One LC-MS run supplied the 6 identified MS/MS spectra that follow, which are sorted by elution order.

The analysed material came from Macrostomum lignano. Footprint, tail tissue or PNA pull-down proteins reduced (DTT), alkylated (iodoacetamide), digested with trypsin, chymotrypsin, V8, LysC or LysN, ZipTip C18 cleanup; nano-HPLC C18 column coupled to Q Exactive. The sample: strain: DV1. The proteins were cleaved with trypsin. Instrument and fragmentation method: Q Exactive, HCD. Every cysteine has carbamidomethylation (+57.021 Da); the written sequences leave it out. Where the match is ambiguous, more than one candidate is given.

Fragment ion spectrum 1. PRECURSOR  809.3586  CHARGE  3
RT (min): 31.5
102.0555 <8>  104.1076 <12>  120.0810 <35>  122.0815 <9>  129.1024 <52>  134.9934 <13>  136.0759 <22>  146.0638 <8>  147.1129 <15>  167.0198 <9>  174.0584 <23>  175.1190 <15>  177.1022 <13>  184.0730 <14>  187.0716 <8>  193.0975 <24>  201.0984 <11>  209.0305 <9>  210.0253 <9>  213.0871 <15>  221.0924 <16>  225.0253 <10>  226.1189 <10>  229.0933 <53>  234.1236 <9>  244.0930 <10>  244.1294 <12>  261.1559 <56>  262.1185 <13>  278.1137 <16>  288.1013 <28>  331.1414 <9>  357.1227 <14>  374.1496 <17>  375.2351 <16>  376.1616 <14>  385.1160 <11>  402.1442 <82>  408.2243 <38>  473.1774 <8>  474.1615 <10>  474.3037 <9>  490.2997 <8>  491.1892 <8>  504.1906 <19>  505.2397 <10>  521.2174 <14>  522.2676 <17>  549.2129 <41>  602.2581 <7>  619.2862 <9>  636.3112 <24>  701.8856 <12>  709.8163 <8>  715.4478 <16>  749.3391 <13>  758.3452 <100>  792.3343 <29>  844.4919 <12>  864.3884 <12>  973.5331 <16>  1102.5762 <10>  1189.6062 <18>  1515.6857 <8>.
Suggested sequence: GYGFNGTPDPPEEEAEEDKNTK as its M+2 isotope
Conf.: 85%
Next best: none in contention
Labelled peaks: 758.3452 -> y13++; 129.1024 -> y1-H2O; 120.0810 -> imm. F; 193.0975 -> a2; 136.0759 -> imm. Y; 278.1137 -> b3; 221.0924 -> b2; 147.1129 -> y1; 521.2174 -> b5-H2O; 376.1616 -> internal-GFNG; 749.3391 -> y13-H2O++; 864.3884 -> y15++; 102.0555 -> imm. E; 1515.6857 -> y13; 709.8163 -> y12++; 490.2997 -> y4

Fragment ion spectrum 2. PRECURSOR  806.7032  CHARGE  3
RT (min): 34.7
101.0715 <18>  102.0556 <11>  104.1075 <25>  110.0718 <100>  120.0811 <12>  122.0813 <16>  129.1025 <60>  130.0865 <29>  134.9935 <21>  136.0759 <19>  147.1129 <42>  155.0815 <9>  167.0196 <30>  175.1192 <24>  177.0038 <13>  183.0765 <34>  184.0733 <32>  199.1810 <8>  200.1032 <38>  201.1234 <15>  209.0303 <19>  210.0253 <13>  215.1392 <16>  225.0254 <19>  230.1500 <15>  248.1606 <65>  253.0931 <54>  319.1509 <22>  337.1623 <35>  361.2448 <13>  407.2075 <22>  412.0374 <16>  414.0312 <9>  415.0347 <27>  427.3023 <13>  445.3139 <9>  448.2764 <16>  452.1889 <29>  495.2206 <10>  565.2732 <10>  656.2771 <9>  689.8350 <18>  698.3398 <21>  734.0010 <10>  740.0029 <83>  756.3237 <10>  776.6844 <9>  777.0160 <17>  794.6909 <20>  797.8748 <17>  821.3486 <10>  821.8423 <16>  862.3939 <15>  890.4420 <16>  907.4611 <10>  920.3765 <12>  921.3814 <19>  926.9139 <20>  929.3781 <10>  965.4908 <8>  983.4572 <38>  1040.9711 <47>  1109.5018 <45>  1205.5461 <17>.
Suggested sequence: AQHDLEESEERADMAEQSLTK as its M+1 isotope
Conf.: 99%
Next best: none in contention
Labelled peaks: 110.0718 -> imm. H; 740.0029 -> y19+++; 248.1606 -> y2; 129.1025 -> y1-H2O; 253.0931 -> internal-HD; 1040.9711 -> y18++; 1109.5018 -> y19++; 147.1129 -> y1; 200.1032 -> b2; 983.4572 -> y17++; 337.1623 -> b3; 183.0765 -> b2-NH3; 130.0865 -> y1-NH3; 452.1889 -> b4; 319.1509 -> b3-H2O; 926.9139 -> y16++; 921.3814 -> b16++; 101.0715 -> imm. Q; 689.8350 -> y12++; 797.8748 -> y14++; 215.1392 -> internal-LT; 448.2764 -> y4; 201.1234 -> internal-SL; 862.3939 -> y15++; 230.1500 -> y2-H2O; 361.2448 -> y3; 102.0556 -> imm. E; 565.2732 -> b5; 907.4611 -> y8; 495.2206 -> internal-HDLE; 821.3486 -> b14++

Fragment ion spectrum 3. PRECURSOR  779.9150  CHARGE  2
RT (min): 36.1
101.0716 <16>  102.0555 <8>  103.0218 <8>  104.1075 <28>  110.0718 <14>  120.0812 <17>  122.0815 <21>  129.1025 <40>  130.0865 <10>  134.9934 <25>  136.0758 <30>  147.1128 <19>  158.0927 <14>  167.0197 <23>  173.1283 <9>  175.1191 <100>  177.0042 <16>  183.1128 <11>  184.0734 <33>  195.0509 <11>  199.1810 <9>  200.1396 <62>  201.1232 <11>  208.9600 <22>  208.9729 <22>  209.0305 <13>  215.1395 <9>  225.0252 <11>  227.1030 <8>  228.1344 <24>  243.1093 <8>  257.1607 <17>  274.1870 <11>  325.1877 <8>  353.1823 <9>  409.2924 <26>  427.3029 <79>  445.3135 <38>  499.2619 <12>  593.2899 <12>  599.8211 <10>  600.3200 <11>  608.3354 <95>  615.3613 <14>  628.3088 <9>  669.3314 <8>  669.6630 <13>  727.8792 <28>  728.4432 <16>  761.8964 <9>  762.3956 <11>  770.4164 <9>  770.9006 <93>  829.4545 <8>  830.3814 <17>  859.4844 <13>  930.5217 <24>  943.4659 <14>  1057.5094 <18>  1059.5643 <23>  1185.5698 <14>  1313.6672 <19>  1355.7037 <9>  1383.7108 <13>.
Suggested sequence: NIDREAMLNQVVR as its M+1 isotope
Conf.: 99%
Next best: none in contention
Labelled peaks: 175.1191 -> y1; 608.3354 -> y10++; 770.9006 -> prec-NH3++; 200.1396 -> a2; 930.5217 -> y8; 228.1344 -> b2; 1059.5643 -> y9; 1313.6672 -> y11-NH3; 1057.5094 -> b9; 830.3814 -> b7; 257.1607 -> y2-NH3; 728.4432 -> y6; 101.0716 -> imm. Q; 943.4659 -> b8; 1185.5698 -> b10; 158.0927 -> y1-NH3; 615.3613 -> y5; 859.4844 -> y7; 1383.7108 -> b12; 593.2899 -> b10++; 499.2619 -> b4; 274.1870 -> y2; 600.3200 -> y10-NH3++ isotope; 599.8211 -> y10-NH3++; 1355.7037 -> a12; 770.4164 -> prec-H2O++; 628.3088 -> b5; 102.0555 -> imm. E; 243.1093 -> internal-NQ

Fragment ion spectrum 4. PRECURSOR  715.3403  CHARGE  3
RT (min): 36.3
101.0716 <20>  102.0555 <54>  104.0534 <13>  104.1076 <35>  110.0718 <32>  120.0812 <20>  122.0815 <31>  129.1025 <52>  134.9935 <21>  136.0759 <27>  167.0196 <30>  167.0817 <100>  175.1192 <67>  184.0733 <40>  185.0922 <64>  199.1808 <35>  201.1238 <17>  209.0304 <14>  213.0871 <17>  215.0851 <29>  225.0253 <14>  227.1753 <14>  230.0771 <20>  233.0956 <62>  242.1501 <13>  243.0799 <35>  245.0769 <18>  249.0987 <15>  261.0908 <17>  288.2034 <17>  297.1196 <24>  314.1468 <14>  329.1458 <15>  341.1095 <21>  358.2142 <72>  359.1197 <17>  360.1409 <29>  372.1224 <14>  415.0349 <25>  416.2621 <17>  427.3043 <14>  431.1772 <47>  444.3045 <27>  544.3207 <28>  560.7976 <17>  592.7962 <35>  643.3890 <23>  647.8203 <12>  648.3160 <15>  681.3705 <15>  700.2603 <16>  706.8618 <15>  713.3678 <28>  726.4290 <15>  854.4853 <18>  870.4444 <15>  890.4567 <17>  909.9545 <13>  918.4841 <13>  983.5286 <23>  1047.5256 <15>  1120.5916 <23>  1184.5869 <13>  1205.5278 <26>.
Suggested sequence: EMEDNVLQHEQM(+15.99)VQQLR as its M+1 isotope
Conf.: 99%
Next best: none in contention
Labelled peaks: 175.1192 -> y1; 233.0956 -> a2; 102.0555 -> a1; 592.7962 -> y9++; 243.0799 -> b2-H2O; 110.0718 -> imm. H; 713.3678 -> y11++; 544.3207 -> y4; 983.5286 -> y8-CH4SO; 1120.5916 -> y9-CH4SO; 643.3890 -> y5; 341.1095 -> internal-EDN-H2O; 101.0716 -> imm. Q; 854.4853 -> y7-CH4SO; 416.2621 -> y3; 288.2034 -> y2; 560.7976 -> y9-CH4SO++; 359.1197 -> internal-EDN; 261.0908 -> b2; 700.2603 -> b6-H2O; 1047.5256 -> y8; 726.4290 -> y6-CH4SO; 648.3160 -> y10-NH3++; 329.1458 -> internal-DNV; 681.3705 -> y11-CH4SO++; 372.1224 -> b3-H2O; 104.0534 -> imm. M; 1184.5869 -> y9; 918.4841 -> y7; 647.8203 -> y10-H2O++

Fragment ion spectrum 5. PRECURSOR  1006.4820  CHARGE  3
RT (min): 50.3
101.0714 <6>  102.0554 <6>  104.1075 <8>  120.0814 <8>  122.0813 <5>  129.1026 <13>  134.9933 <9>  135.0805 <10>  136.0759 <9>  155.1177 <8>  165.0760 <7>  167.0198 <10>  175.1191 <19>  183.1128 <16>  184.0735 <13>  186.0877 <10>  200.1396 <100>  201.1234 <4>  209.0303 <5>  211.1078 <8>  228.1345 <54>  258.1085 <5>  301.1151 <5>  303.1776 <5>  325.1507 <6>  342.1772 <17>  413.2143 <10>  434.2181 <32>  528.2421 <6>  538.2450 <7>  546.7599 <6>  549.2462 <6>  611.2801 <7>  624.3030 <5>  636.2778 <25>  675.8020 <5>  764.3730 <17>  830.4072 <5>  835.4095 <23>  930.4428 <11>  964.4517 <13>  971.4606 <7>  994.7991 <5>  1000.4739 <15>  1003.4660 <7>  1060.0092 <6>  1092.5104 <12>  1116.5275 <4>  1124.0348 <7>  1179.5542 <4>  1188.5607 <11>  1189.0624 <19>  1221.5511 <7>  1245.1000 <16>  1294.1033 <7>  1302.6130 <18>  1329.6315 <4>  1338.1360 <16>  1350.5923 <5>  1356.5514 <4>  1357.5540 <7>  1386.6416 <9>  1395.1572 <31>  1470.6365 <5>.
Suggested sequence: NLNADLEQLREQLEEEQEAKSDMQR as its M+1 isotope
Conf.: 99%
Next best: none in contention
Labelled peaks: 200.1396 -> a2; 228.1345 -> b2; 434.2181 -> y3; 1395.1572 -> y23++; 636.2778 -> y5; 835.4095 -> y7; 1189.0624 -> y19++ isotope; 175.1191 -> y1; 1302.6130 -> y21++; 342.1772 -> b3; 764.3730 -> y6; 1245.1000 -> y20++; 1338.1360 -> y22++; 1000.4739 -> prec-NH3+++; 964.4517 -> y8; 1092.5104 -> y9; 930.4428 -> y23+++; 1188.5607 -> y19++; 186.0877 -> internal-NA; 413.2143 -> b4; 1386.6416 -> y23-NH3++; 211.1078 -> b2-NH3; 538.2450 -> y9-NH3++; 1294.1033 -> y21-NH3++; 1221.5511 -> y10; 1124.0348 -> y18++; 611.2801 -> y10++; 1003.4660 -> y16++; 1060.0092 -> y17++; 325.1507 -> b3-NH3; 102.0554 -> imm. E; 101.0714 -> imm. Q; 549.2462 -> y4; 546.7599 -> y9++; 528.2421 -> b5; 303.1776 -> y2; 258.1085 -> internal-EQ; 301.1151 -> internal-NAD; 675.8020 -> y11++; 1350.5923 -> y11; 624.3030 -> b6-NH3; 1179.5542 -> y19-H2O++; 1329.6315 -> y22-NH3++

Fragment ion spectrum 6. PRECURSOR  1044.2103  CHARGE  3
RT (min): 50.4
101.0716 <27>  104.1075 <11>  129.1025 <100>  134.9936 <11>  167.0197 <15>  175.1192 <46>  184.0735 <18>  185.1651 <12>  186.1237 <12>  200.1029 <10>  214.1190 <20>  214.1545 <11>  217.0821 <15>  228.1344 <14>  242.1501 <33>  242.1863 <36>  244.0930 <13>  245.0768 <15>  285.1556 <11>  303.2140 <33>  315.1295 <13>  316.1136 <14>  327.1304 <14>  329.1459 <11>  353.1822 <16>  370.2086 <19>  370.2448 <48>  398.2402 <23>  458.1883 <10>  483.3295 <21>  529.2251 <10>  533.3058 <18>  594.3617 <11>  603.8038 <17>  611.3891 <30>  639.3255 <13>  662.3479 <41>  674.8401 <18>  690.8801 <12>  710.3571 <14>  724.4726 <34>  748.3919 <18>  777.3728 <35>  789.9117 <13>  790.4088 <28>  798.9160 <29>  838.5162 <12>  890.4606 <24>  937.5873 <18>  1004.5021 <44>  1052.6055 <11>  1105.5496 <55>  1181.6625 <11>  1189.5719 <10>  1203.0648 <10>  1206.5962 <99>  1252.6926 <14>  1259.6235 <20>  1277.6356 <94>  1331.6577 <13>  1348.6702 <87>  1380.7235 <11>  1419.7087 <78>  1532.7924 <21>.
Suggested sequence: LKQLQINVDEAQDTLAAATTNLDETEKR as its M+2 isotope
Conf.: 99%
Next best: none in contention
Labelled peaks: 1206.5962 -> y10; 1277.6356 -> y11; 1348.6702 -> y12; 1419.7087 -> y13; 1105.5496 -> y9; 370.2448 -> b3; 175.1192 -> y1; 1004.5021 -> y8; 662.3479 -> y5; 242.1863 -> b2; 777.3728 -> y6; 724.4726 -> b6; 303.2140 -> y2; 242.1501 -> internal-QL; 611.3891 -> b5; 798.9160 -> b14++; 790.4088 -> b14-NH3++; 101.0716 -> imm. Q; 890.4606 -> y7; 1532.7924 -> y14; 483.3295 -> b4; 214.1190 -> internal-NV; 1259.6235 -> y23++; 370.2086 -> internal-QLQ; 937.5873 -> b8; 533.3058 -> y4; 748.3919 -> b13++; 674.8401 -> y12++; 603.8038 -> y10++; 217.0821 -> internal-DT; 245.0768 -> internal-DE; 1252.6926 -> b11; 228.1344 -> internal-IN; 316.1136 -> internal-DEA; 710.3571 -> y13++; 789.9117 -> b14-H2O++; 639.3255 -> y11++; 244.0930 -> internal-QD; 315.1295 -> internal-AQD; 186.1237 -> internal-NV-CO; 690.8801 -> b12++; 838.5162 -> b7; 214.1545 -> internal-QL-CO; 594.3617 -> b5-NH3; 1181.6625 -> b10; 329.1459 -> internal-NVD; 1052.6055 -> b9; 458.1883 -> internal-NVDE; 1189.5719 -> y10-NH3; 200.1029 -> internal-AQ